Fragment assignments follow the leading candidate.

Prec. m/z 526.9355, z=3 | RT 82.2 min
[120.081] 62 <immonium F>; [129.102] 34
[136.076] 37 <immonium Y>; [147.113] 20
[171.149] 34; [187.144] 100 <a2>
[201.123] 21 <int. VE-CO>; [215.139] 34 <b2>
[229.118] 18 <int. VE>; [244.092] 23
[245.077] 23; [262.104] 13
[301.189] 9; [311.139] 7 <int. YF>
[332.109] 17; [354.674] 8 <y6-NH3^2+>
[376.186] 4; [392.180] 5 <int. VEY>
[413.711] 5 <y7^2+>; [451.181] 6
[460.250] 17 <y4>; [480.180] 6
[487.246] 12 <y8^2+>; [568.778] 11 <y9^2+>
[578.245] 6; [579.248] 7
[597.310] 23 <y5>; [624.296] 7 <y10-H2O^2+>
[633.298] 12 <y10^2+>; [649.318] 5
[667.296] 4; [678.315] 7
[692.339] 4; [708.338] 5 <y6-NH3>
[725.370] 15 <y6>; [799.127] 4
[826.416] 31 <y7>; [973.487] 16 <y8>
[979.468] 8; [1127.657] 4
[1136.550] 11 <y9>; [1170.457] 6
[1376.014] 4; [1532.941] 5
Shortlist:
1. TLVEYFTQHGEVR (confidence 0.99)
Mods: none | Calculated monoisotopic mass: 1577.7838 Da | Intensity explained: 64% | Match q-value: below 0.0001 | Protein's organism: Homo sapiens | Observed mass: 1577.785 Da | Residues whose order the peaks leave open: T1-L2, G10-R13

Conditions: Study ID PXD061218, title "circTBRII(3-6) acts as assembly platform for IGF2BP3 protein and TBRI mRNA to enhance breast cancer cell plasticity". Species of origin: Homo sapiens. Recorded for this sample: strain: MDA-MB-231; material: cell lysate; extract: RNA pull-down with biotinylated antisense probe, on-bead tryptic digest. Digestion: trypsin. Fragmentation was carried out by HCD, with Orbitrap Exploris 480 as the instrument.